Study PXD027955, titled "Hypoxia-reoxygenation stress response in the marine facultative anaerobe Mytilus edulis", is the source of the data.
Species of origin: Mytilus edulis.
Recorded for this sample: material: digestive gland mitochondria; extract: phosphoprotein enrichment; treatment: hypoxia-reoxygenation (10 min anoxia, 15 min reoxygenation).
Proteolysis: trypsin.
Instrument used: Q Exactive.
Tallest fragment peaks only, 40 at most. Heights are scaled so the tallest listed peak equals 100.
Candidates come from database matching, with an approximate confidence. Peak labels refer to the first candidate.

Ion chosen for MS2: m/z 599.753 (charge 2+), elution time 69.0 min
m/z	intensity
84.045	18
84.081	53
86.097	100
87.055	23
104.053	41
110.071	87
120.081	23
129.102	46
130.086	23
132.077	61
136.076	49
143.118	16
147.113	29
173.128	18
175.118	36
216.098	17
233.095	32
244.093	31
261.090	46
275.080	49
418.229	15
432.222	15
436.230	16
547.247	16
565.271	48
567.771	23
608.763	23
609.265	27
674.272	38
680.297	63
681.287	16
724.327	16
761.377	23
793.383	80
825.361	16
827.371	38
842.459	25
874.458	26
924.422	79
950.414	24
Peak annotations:
  175.118 y1 +R
  436.230 y3 +NF
  565.271 y4 +E
  680.297 y5 +D
  793.383 y6 +L
  924.422 y7 +M
  275.080 b2 +NC(+57.02)
  87.055 a1
  84.045 E-H2O immonium
  86.097 L/I immonium
  104.053 M immonium
  120.081 F immonium
Top hit: NC(+57.02)MLDENFR
Chance of being right: 99%
Not ruled out: n/a
Mods: carbamidomethylation on C2
Chemical formula: C48H75N15O17S2
Matched intensity: 40%
Bonds covered: 6 of 8
Stretches of unproven order: N1-C2, N7-F8